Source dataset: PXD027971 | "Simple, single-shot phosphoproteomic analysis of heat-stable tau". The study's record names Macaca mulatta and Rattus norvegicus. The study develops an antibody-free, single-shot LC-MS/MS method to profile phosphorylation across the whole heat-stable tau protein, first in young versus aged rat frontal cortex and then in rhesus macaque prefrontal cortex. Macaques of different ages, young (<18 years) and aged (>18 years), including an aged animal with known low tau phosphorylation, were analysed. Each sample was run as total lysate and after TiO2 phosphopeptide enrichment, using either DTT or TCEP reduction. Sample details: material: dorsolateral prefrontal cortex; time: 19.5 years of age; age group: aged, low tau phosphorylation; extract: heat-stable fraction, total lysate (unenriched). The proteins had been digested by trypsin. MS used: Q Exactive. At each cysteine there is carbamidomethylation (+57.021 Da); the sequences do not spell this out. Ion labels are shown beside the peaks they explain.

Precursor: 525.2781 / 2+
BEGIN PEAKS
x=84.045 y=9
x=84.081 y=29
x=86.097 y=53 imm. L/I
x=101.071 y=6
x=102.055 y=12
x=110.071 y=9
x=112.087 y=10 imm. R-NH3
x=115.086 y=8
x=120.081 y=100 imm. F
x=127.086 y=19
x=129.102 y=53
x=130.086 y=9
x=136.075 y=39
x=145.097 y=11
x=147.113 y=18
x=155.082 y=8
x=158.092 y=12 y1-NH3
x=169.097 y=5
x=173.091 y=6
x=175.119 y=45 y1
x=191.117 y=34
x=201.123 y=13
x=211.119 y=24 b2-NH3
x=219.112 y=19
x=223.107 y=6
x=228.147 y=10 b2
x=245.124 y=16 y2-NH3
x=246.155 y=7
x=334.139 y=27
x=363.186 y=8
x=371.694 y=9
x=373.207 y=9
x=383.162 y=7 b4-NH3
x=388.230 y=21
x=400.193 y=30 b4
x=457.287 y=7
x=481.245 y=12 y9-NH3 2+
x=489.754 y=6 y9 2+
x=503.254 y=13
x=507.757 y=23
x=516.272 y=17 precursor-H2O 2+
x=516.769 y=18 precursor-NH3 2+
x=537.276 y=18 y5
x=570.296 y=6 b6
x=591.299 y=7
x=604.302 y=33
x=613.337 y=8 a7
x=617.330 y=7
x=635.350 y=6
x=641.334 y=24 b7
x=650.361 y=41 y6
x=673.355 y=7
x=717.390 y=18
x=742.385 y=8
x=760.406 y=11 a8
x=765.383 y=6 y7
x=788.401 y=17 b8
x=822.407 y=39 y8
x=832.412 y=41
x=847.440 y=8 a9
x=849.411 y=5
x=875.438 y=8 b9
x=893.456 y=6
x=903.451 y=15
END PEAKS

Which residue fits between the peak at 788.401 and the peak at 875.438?
Gap: 87.037 | Match: serine (S) | Residue mass: 87.032

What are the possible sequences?
  ARGDLGAFSR, probability 99%
Apparently also in the isolation window: FADLTDAAAR [z=2] - b2 (219.112), y2 (246.155), b3 (334.139), y4 (388.230), y5 (503.254), y6 (604.302), y7 (717.390), y8 (832.412), y9 (903.451)